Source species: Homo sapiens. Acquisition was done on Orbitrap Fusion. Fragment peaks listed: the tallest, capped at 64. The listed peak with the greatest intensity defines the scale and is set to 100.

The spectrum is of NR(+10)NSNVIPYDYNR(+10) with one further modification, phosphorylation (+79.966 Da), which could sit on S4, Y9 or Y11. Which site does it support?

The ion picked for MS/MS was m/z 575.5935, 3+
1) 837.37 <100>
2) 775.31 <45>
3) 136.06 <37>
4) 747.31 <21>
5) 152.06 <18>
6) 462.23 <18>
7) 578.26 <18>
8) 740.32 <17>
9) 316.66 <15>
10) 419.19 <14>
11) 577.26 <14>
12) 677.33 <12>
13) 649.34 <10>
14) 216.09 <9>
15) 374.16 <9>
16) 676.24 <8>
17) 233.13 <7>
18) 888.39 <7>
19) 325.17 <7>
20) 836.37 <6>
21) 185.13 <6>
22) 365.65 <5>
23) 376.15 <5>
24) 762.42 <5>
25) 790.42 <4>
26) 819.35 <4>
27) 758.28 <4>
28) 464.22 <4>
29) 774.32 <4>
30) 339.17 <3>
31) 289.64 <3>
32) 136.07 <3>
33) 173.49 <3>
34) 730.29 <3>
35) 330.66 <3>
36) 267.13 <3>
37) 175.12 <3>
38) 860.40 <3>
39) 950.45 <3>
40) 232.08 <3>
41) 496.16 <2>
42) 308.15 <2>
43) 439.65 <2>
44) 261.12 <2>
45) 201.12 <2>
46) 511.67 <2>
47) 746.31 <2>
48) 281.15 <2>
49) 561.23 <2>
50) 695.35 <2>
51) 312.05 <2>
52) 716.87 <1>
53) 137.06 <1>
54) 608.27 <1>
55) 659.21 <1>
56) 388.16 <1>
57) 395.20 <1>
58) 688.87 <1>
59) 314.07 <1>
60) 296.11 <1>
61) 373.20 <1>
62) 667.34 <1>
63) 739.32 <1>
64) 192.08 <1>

So it is S4: NR(+10)NS(ph)NVIPYDYNR(+10). S4 accounts for y5 at 740.32, b6 at 775.31 and y6 at 837.37, which Y9 cannot do. Looking at y3 at 462.23, b6 at 775.31 and y6 at 837.37, the match is with S4, not with Y11.

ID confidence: 99%
Peaks accounted for: {"136.07": "Imm-Y", "185.13": "y1", "233.13": "internal-PY-CO", "261.12": "internal-PY", "281.15": "b2", "289.64": "b5-H3PO4 2+", "339.17": "b6-H3PO4 2+", "376.15": "internal-PYD", "388.16": "b6 2+", "395.20": "b3", "419.19": "y6 2+", "462.23": "y3", "464.22": "b4-H3PO4", "577.26": "y4", "578.26": "b5-H3PO4", "659.21": "b5-NH3", "676.24": "b5", "677.33": "b6-H3PO4", "740.32": "y5", "747.31": "a6", "758.28": "b6-NH3", "775.31": "b6", "790.42": "b7-H3PO4", "819.35": "y6-H2O", "837.37": "y6", "860.40": "a7", "888.39": "b7", "950.45": "y7"}